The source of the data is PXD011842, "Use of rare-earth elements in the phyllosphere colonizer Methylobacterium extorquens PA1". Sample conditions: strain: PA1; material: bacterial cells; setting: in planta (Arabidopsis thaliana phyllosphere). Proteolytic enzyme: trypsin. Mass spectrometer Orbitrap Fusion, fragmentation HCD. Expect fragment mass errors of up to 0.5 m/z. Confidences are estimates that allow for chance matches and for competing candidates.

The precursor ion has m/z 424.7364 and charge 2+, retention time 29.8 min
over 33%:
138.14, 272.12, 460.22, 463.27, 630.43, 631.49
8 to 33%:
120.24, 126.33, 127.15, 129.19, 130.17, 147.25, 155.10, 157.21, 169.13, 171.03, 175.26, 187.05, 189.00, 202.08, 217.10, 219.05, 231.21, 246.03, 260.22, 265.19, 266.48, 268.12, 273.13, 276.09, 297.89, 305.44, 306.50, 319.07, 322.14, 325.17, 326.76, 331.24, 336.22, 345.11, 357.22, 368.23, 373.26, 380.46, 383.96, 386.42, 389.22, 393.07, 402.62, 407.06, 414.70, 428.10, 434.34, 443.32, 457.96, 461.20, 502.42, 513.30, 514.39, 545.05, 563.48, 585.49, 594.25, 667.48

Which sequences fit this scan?
AM[Oxidation]GLALTR (95%)

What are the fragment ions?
{"175.26": "y1", "219.05": "b2", "276.09": "b3 or y2", "389.22": "y3 or b4", "460.22": "y4 or b5", "630.43": "y6", "631.49": "y6 13C"}

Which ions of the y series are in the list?
y1 and y6.